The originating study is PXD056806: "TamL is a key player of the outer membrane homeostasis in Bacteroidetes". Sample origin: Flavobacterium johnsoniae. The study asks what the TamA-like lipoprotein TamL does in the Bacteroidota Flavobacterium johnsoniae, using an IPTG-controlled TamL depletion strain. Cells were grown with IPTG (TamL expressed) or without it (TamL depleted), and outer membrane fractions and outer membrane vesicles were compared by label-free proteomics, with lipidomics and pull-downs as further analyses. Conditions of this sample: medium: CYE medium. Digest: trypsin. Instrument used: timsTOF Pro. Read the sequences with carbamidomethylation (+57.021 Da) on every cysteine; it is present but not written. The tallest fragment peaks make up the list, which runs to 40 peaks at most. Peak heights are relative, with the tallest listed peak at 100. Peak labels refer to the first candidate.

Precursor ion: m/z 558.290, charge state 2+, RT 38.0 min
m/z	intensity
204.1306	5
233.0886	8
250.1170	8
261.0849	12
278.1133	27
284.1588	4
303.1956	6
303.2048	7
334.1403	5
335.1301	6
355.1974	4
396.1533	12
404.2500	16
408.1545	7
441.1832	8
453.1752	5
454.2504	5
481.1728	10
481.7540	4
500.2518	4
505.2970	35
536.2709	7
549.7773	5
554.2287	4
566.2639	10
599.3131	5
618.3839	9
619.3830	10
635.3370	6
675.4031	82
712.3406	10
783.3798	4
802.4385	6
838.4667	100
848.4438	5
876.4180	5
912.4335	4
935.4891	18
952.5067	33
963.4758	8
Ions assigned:
204.1306	y2
303.2048	y3
404.2500	y4
505.2970	y5
618.3839	y6
675.4031	y7
838.4667	y8
952.5067	y9
278.1133	b2
441.1832	b3
712.3406	b6
912.4335	b8
935.4891	y9-NH3
261.0849	b2-NH3
481.1728	b4-NH3
250.1170	a2
549.7773	prec-NH3 2+
Ranked matches:
#1 YNYGLTTVGK	high, 99%
Mods: none; Theoretical neutral mass: 1114.5659 Da; Explained intensity: 73%; Cleavages seen: 8 of 9; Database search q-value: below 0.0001; Measured neutral mass: 1114.565 Da